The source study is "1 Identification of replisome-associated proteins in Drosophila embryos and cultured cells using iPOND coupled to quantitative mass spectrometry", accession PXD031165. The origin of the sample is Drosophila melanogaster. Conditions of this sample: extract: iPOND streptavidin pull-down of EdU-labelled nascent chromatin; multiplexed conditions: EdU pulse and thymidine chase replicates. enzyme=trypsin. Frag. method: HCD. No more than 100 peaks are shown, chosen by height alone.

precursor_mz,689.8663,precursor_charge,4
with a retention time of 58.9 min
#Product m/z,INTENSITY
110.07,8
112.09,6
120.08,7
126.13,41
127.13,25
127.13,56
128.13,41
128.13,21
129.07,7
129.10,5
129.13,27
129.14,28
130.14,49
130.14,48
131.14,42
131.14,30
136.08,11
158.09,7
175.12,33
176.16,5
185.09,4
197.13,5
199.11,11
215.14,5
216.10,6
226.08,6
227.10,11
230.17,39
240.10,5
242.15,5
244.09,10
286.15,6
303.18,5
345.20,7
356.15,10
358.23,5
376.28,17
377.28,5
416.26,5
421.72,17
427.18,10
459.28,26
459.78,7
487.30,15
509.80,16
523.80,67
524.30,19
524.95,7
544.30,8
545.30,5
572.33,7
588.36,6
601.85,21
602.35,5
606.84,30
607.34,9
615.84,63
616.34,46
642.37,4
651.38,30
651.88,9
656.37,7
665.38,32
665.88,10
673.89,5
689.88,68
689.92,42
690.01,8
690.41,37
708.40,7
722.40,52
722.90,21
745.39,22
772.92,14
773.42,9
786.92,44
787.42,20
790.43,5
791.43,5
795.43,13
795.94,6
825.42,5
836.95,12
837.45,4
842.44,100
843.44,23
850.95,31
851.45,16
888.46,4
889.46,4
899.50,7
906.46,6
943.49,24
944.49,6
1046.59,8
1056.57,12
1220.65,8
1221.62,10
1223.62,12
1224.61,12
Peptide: (tmt)-DGSAK(tmt)EPSVNEQLTPEEALQR (99%)
Chemical formula: C111[13C]8H196N30[15N]2O42; Calculated mass: 2755.4394 Da; Precursor error: -1.2 ppm; Intensity explained: 73%; Cleavages seen: 16 of 20; Protein: Large ribosomal subunit protein mL41 (mRpL41, Q7JZM8); Protein positions: 137-157; Order not shown by the fragments: G2-K5
Marked peaks:
175.12	y1 +R
303.18	y2 +Q
416.26	y3 +L
487.30	y4 +A
745.39	y6 +EE
842.44	y7 +P
421.72	y7^2
943.49	y8 +T
1056.57	y9 +L
345.20	b1 +(tmt)-D
459.28	b5^2
1046.59	b6 +E
523.80	b6^2
572.33	b7^2 +P
615.84	b8^2 +S
665.38	b9^2 +V
722.40	b10^2 +N
786.92	b11^2 +E
850.95	b12^2 +Q
158.09	y1-NH3
286.15	y2-NH3
825.42	y7-NH3
606.84	b8-H2O^2
656.37	b9-H2O^2
185.09	int. PS
197.13	int. LT-H2O
199.11	int. TP
215.14	int. LT
216.10	int. GSA
226.08	int. NE-H2O
227.10	int. EP
242.15	int. QL
244.09	int. NE
356.15	int. PEE
427.18	int. PEEA
112.09	Imm-R-NH3
230.17	tag ion
126.13	reporter ion
127.13	reporter ion
127.13	reporter ion
128.13	reporter ion
128.13	reporter ion
129.13	reporter ion
129.14	reporter ion
130.14	reporter ion
130.14	reporter ion
131.14	reporter ion
131.14	reporter ion
459.78	b5^2 isotope
524.30	b6^2 isotope
607.34	b8-H2O^2 isotope
616.34	b8^2 isotope
665.88	b9^2 isotope
722.90	b10^2 isotope
787.42	b11^2 isotope
843.44	y7 isotope
851.45	b12^2 isotope
944.49	y8 isotope